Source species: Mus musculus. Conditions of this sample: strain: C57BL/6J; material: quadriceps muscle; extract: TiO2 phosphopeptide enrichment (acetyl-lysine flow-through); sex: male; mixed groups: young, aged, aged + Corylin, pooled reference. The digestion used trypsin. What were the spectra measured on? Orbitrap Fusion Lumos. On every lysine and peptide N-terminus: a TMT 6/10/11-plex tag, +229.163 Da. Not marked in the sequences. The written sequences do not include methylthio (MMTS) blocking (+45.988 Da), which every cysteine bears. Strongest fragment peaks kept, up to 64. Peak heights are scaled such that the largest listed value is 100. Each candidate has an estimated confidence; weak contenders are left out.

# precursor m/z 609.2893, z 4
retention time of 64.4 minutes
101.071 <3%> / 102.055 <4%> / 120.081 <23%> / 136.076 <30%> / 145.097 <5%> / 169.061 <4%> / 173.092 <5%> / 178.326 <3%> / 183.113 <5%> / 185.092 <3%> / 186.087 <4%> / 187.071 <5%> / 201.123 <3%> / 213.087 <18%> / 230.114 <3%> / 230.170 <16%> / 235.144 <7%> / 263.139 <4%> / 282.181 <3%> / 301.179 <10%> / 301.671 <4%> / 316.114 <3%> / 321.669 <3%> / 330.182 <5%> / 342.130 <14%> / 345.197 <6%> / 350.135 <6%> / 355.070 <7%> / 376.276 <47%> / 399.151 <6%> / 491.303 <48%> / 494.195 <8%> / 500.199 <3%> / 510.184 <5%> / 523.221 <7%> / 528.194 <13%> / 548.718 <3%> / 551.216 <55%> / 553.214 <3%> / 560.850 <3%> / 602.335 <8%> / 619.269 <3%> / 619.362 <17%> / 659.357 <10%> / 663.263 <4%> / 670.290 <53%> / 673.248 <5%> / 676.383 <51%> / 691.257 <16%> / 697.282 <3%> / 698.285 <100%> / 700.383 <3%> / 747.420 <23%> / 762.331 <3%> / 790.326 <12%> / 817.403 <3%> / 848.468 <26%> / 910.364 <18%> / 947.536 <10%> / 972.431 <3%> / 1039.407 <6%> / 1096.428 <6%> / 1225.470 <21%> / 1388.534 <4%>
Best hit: DCGFPDEGEYVVTAGQDK (confidence 99%)
Calculated mass: 2433.1234 Da; Mass error: +1.9 ppm; Bonds covered: 16 of 17; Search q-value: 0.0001; Source protein: Titin (Ttn, A2ASS6); Position in protein: 14583-14600; Neutral mass: 2433.128 Da
Peaks accounted for: 101.071 [immonium Q], 102.055 [immonium E], 120.081 [immonium F], 136.076 [immonium Y], 145.097 [int. TA-CO], 169.061 [int. EG-H2O], 173.092 [int. TA], 183.113 [int. VT-H2O], 185.092 [int. PD-CO], 186.087 [int. GQ], 187.071 [int. EG], 201.123 [int. VT], 213.087 [int. PD], 230.114 [int. TAG], 230.170 [tag ion], 235.144 [int. YV-CO], 263.139 [int. YV], 301.179 [y3-H2O(2+)], 301.671 [y3-NH3(2+)], 316.114 [int. EGE], 330.182 [y4-NH3(2+)], 342.130 [int. PDE], 345.197 [b1], 350.135 [int. GEY], 376.276 [y1], 399.151 [int. PDEG], 491.303 [y2], 494.195 [b2], 523.221 [a3], 528.194 [int. PDEGE], 551.216 [b3], 602.335 [y3-NH3], 619.362 [y3], 659.357 [y4-NH3], 670.290 [a4], 676.383 [y4], 691.257 [int. PDEGEY], 698.285 [b4], 747.420 [y5], 848.468 [y6], 910.364 [b6], 947.536 [y7], 1039.407 [b7], 1096.428 [b8], 1225.470 [b9], 1388.534 [b10]